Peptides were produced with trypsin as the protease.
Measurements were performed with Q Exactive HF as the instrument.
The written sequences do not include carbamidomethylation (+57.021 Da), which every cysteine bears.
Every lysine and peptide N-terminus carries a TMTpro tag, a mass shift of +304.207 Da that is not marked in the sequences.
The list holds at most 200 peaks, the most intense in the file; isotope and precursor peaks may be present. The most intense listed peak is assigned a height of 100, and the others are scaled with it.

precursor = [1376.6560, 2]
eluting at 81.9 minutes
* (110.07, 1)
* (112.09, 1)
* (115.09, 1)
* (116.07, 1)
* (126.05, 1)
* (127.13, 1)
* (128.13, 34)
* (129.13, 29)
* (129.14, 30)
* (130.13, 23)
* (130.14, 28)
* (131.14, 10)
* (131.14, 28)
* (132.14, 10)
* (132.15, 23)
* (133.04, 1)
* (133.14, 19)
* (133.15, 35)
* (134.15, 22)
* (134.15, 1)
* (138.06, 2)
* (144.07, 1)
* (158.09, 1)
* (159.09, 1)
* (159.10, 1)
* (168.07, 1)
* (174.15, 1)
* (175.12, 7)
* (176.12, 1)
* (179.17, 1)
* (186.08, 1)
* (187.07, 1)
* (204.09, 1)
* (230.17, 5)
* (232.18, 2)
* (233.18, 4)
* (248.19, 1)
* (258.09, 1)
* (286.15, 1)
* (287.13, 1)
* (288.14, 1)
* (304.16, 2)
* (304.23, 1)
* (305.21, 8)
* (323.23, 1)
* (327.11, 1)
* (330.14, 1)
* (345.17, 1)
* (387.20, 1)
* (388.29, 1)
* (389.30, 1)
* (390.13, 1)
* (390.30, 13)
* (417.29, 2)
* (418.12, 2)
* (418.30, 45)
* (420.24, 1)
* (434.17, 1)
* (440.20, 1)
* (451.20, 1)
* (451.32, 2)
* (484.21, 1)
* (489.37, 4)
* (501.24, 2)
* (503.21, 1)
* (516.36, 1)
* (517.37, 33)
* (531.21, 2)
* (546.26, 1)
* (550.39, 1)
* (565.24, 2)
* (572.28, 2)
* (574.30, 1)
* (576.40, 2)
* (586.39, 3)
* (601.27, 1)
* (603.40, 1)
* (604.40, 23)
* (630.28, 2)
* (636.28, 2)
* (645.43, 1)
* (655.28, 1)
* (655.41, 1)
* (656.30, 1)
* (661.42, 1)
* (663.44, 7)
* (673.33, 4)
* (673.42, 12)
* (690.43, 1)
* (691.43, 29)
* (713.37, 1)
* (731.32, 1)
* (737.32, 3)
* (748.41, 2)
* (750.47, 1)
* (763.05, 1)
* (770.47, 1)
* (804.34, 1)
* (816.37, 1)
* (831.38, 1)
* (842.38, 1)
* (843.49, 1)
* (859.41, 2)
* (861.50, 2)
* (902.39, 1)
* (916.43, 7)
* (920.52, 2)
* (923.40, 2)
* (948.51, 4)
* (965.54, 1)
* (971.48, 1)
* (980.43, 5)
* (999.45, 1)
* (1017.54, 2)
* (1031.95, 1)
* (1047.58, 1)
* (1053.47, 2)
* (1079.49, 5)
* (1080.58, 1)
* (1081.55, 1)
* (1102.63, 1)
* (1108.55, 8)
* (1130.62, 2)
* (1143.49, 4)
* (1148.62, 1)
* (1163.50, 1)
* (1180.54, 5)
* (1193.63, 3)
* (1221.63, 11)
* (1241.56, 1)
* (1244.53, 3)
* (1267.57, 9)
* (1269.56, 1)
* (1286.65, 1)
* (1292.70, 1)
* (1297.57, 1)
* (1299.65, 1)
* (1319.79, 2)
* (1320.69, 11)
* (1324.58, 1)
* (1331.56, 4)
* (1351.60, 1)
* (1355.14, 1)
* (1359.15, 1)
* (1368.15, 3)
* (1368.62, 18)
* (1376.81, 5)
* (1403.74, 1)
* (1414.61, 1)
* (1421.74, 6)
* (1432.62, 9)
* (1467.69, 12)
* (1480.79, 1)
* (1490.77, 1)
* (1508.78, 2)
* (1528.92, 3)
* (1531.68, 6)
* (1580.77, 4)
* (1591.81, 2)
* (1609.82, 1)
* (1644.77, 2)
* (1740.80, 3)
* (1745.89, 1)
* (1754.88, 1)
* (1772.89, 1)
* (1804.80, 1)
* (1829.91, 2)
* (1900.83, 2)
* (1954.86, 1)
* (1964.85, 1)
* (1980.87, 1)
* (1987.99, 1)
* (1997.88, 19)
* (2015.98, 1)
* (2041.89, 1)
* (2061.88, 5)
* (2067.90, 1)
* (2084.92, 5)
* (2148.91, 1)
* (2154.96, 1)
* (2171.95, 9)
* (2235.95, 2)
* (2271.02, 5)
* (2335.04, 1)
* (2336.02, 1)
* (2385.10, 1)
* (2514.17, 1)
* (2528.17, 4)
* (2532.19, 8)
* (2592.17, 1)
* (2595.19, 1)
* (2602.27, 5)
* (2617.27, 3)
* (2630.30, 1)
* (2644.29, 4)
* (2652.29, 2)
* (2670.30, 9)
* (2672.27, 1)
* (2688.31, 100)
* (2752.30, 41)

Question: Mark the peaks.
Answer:
R-NH3 immonium: 112.09
reporter ion: 127.13
reporter ion: 128.13
reporter ion: 129.13
reporter ion: 129.14
reporter ion: 130.13
reporter ion: 130.14
reporter ion: 131.14
reporter ion: 131.14
reporter ion: 132.14
reporter ion: 132.15
C(cam) immonium: 133.04
reporter ion: 133.14
reporter ion: 133.15
reporter ion: 134.15
reporter ion: 134.15
y1-NH3: 158.09
W immonium: 159.09
y1: 175.12
y1 iso1: 176.12
internal PC: 258.09
y2-H2O: 286.15
y2-NH3: 287.13
y2: 304.16
cleaved tag: 305.21
y3-CH4SO: 387.20
a1: 390.30
internal PCC: 418.12
b1: 418.30
y3-NH3: 434.17
y3: 451.20
a2: 489.37
y4-CH4SO: 501.24
b2: 517.37
internal PCCI: 531.21
y4: 565.24
y5-CH4SO: 572.28
a3: 576.40
b3-H2O: 586.39
b3: 604.40
internal PCCIV: 630.28
y5: 636.28
a4: 663.44
y6-CH4SO: 673.33
b4-H2O: 673.42
b4: 691.43
internal PCCIVT: 731.32
y6: 737.32
b5-H2O: 770.47
y7-CH4SO: 859.41
y8-CH4SO: 916.43
a6: 920.52
y7: 923.40
b6: 948.51
y8: 980.43
y9-CH4SO: 1079.49
b7: 1108.55
y9: 1143.49
y10-CH4SO: 1180.54
a8: 1193.63
b8: 1221.63
y10: 1244.53
y11-CH4SO: 1267.57
a9: 1292.70
b9: 1320.69
y11: 1331.56
parent-NH3^2+: 1368.15
y12-CH4SO: 1368.62
b10-H2O: 1403.74
y12-H2O: 1414.61
b10: 1421.74
y12: 1432.62
y13-CH4SO: 1467.69
a11: 1480.79
b11-H2O: 1490.77
b11: 1508.78
y13: 1531.68
y14-CH4SO: 1580.77
b12-H2O: 1591.81
b12: 1609.82
y14: 1644.77
y15-CH4SO: 1740.80
b13-H2O: 1754.88
b13: 1772.89
y15: 1804.80
b14: 1829.91
y16-CH4SO: 1900.83
a15: 1987.99
y17-CH4SO: 1997.88
b15: 2015.98
y17: 2061.88
y18-CH4SO: 2084.92
y18: 2148.91
y19-CH4SO: 2171.95
y19: 2235.95
y20-CH4SO: 2271.02
parent: 2752.30

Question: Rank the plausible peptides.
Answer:
1. LVSSPCCIVTSTYGWTANM[Oxidation]ER 99%

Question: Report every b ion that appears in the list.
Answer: b1, b2, b3, b4, b6, b7, b8, b9, b10, b11, b12, b13, b14 and b15.

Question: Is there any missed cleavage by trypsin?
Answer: Missed cleavages: none.

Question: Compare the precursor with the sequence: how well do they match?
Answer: The mass error is -0.6 ppm, as the calculated m/z is 1376.6568.